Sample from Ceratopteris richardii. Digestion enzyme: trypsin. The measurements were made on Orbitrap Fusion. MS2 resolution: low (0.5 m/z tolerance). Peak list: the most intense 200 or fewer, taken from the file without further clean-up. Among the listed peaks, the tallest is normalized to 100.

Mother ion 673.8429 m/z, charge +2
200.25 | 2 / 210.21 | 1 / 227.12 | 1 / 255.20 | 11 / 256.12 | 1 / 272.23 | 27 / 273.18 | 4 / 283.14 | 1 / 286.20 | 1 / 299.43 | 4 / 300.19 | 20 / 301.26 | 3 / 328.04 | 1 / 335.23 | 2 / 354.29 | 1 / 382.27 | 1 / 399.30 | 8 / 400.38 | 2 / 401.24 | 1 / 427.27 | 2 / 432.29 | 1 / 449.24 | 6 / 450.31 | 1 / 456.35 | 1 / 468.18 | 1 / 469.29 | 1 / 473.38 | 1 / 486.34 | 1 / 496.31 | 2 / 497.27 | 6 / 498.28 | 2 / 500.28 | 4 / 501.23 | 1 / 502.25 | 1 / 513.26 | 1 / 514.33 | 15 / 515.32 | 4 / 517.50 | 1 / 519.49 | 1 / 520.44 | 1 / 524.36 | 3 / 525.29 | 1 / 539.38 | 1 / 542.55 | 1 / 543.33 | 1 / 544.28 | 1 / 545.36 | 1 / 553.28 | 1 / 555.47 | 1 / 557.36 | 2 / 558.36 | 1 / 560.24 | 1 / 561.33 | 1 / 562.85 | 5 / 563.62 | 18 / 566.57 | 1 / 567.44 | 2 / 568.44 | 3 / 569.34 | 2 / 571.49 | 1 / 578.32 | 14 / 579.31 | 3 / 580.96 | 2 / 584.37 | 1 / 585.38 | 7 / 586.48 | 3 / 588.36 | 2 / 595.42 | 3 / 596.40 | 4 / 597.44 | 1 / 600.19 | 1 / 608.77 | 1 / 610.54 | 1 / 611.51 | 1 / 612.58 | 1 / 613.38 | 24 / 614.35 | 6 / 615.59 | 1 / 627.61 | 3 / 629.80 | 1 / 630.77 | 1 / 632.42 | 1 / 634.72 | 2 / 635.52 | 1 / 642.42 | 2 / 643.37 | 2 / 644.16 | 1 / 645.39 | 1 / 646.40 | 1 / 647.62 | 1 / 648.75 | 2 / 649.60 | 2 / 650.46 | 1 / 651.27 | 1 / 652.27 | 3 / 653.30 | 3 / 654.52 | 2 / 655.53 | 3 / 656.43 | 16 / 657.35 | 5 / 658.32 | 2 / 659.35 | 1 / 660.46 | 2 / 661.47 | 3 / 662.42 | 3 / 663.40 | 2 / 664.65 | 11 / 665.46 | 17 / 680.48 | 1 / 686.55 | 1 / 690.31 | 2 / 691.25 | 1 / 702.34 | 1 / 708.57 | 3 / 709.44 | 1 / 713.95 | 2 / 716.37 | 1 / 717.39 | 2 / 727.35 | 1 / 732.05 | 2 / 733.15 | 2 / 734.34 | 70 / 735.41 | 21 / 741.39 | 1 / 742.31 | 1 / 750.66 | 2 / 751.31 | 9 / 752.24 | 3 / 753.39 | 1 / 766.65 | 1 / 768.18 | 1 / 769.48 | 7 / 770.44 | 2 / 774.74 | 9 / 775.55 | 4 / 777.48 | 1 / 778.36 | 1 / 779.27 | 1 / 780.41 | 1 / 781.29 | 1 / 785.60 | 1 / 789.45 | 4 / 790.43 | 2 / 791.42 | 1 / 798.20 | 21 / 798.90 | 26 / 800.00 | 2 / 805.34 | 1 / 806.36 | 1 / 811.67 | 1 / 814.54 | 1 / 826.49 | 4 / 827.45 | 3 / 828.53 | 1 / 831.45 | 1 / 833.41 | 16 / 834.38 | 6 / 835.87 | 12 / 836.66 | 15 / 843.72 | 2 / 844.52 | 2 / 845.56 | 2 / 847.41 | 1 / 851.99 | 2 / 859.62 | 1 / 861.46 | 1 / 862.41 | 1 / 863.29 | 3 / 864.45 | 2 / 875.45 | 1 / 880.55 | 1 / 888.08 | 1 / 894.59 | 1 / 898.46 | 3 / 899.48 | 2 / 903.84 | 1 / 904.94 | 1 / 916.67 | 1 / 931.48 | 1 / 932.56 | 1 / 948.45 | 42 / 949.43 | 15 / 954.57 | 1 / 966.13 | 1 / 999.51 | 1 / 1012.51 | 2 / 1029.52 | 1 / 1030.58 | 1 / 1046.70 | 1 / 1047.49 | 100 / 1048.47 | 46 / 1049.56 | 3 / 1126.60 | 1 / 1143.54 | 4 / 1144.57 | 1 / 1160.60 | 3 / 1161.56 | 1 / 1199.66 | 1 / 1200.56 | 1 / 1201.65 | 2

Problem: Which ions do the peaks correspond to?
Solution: 449.24 y4; 578.32 y5 +E; 734.34 y7 +GV; 833.41 y8 +V; 948.45 y9 +D; 1047.49 y10 +V; 524.36 y10²⁺; 1160.60 y11 +I; 580.96 y11²⁺; 300.19 b2 +WI; 399.30 b3 +V; 514.33 b4 +D; 613.38 b5 +V; 769.48 b7 +GV; 898.46 b8 +E; 717.39 y7-NH3; 595.42 b5-H2O; 652.27 b6-H2O; 272.23 a2; 585.38 a5; 664.65 prec-H2O²⁺; 400.38 b3 isotope; 450.31 y4 isotope; 515.32 b4 isotope; 579.31 y5 isotope; 614.35 b5 isotope; 735.41 y7 isotope; 770.44 b7 isotope; 834.38 y8 isotope; 899.48 b8 isotope; 949.43 y9 isotope; 1048.47 y10 isotope; 1161.56 y11 isotope

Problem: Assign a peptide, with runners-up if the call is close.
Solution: WIVDVGVENMGK
Certainty: very high
Other contenders: none close

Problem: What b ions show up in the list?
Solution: b2, b3, b4, b5, b7 and b8.

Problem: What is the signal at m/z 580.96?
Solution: You are looking at y11²⁺ at m/z 580.96, which corresponds to the last 11 residues (IVDVGVENMGK), charge 2+.

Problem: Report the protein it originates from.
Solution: Ribulose bisphosphate carboxylase/oxygenase activase, chloroplastic (KP509_12G094500, A0A8T2TL93), residues 396 to 407 (other genes whose proteins hold it: 2).